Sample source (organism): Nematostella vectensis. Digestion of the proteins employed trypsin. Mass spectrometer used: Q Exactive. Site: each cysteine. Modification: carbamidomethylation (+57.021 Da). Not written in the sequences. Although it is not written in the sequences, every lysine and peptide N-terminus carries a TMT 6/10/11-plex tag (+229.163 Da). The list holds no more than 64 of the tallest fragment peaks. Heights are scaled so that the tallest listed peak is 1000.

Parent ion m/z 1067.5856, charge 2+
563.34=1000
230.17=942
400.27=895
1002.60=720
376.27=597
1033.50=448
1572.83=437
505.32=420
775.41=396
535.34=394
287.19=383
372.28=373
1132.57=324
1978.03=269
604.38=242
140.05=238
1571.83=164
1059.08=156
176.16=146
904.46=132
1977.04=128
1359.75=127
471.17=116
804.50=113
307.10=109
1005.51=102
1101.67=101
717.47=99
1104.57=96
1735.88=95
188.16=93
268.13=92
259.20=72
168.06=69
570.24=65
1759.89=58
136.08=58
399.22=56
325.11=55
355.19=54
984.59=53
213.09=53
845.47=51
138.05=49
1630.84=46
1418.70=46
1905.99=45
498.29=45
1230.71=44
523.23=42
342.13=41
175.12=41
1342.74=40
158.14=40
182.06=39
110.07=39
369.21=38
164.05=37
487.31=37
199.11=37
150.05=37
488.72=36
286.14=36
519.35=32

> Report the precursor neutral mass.
2133.157 Da, i.e. (m/z − 1.00728) × 2.

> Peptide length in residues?
Residue count: 15.

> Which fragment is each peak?
376.27: y1 | 505.32: y2 | 604.38: y3 | 717.47: y4 | 804.50: y5 | 1002.60: y7 | 1101.67: y8 | 1230.71: y9 | 1359.75: y10 | 1571.83: y12 | 287.19: b1 | 400.27: b2 | 563.34: b3 | 775.41: b5 | 904.46: b6 | 1033.50: b7 | 1132.57: b8 | 487.31: y2-H2O | 984.59: y7-H2O | 259.20: a1 | 372.28: a2 | 535.34: a3 | 1005.51: a7 | 1104.57: a8 | 199.11: int(PT) | 213.09: int(PD) | 268.13: int(PTS-H2O) | 286.14: int(PTS) | 342.13: int(PDE) | 399.22: int(PTSL) | 471.17: int(PDEE) | 498.29: int(PTSLV) | 570.24: int(PDEEV) | 136.08: immonium Y | 230.17: cleaved tag

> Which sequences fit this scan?
  GLYPDEEVPTSLVEK (0.99)

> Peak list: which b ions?
b1, b2, b3, b5, b6, b7 and b8.

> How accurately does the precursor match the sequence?
Theoretical m/z 1067.5878; mass error -2.1 ppm.